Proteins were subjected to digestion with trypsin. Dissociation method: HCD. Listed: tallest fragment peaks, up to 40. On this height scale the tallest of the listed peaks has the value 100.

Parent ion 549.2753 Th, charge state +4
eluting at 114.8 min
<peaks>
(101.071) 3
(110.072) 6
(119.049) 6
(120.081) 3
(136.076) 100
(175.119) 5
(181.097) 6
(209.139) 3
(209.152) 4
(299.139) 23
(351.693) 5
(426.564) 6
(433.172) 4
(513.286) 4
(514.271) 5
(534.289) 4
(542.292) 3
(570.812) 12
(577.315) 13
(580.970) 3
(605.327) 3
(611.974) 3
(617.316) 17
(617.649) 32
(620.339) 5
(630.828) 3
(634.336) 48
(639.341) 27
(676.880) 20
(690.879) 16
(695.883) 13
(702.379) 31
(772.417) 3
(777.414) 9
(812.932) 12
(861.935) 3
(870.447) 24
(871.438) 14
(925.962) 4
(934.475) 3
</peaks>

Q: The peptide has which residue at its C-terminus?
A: Arginine, symbol R.

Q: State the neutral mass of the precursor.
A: 2193.072 Da, the result of (m/z minus 1.00728) times 4.

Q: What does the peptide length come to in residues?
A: The peptide has 17 residues.

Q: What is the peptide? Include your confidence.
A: YYQN[Deamidated]AYLHLRPFYSTTR (prob. 95%)

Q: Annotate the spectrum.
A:
101.07 imm. Q
110.07 imm. H
120.08 imm. F
136.08 imm. Y
175.12 y1
299.14 a2
426.56 y10+++
514.27 y8++
542.29 y13+++
570.81 y9++
630.83 y10-NH3++
639.34 y10++
695.88 y11++
777.41 y12++
812.93 y13++
861.94 y14-NH3++
870.45 y14++
871.44 y7
925.96 y15-NH3++
934.48 y15++

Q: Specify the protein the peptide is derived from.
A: Alpha-2-macroglobulin-like protein 1 (A2ML1, A8K2U0), residues 434 to 450.

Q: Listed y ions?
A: y1, y7, y8, y9, y10, y11, y12, y13, y14 and y15.

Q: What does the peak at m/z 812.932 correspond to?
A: The ion observed at m/z 812.932 is y13++. It represents the last 13 residues (AYLHLRPFYSTTR), charge 2+.